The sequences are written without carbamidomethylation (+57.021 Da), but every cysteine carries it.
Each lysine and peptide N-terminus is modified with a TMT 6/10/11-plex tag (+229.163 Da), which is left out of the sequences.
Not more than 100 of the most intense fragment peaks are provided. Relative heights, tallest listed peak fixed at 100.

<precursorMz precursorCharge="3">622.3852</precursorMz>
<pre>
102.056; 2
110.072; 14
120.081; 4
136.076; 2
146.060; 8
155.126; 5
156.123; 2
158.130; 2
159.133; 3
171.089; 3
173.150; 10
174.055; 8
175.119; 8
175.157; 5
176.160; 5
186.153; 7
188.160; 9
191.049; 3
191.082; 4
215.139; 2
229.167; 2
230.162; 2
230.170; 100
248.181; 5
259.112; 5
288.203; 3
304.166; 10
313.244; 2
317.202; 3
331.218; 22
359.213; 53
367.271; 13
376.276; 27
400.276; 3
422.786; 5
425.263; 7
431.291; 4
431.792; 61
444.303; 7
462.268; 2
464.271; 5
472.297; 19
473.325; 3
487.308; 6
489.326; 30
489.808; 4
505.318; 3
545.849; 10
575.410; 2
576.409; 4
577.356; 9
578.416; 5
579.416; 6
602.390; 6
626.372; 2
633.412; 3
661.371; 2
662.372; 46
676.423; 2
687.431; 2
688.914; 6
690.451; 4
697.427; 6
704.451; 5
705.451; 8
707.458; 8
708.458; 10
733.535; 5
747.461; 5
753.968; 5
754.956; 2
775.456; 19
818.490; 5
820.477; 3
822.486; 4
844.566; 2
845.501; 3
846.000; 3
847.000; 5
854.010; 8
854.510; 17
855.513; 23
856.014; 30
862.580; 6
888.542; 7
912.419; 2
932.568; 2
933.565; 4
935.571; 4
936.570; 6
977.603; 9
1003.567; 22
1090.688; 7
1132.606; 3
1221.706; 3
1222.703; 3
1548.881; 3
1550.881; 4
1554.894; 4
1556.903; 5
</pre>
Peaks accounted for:
E immonium 102.056
cleaved tag 230.170
int(LW[Trp->Kynurenin]) 304.166
a1 331.218
b1 359.213
y2^2 367.271
y1 376.276
y3-H2O^2 422.786
y3^2 431.792
a2 444.303
b2 472.297
int(EK) 487.308
y5^2 545.849
y6^2 602.390
b3 662.372
y7-NH3^2 688.914
y7^2 697.427
y2 733.535
a4 747.461
y8^2 753.968
b4 775.456
y3-H2O 844.566
y3 862.580
b5 888.542
y4 977.603
b6 1003.567
y5 1090.688
b7 1132.606
First choice: ELW[Trp->Kynurenin]IIDEKK (prob. 0.90)
Modified residues: oxidation to kynurenine on W3
Precursor mass error: +3.2 ppm
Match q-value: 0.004
From protein: Electron transfer flavoprotein-ubiquinone oxidoreductase, mitochondrial (Etfdh, Q921G7)
Residues: 276-284
Organism: Mus musculus

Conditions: This sample is of Mus musculus origin. Experimental condition: strain: C57BL/6 background; material: tibialis anterior muscle; health: mixed: healthy and Duchenne muscular dystrophy models; time: 16 weeks of age; multiplexed genotypes: wild type, mdx, mdx52 (3 mice each); fraction: IEF fraction 62. The peptides result from digestion with trypsin. MS2 spectra: HCD, acquired on Q Exactive.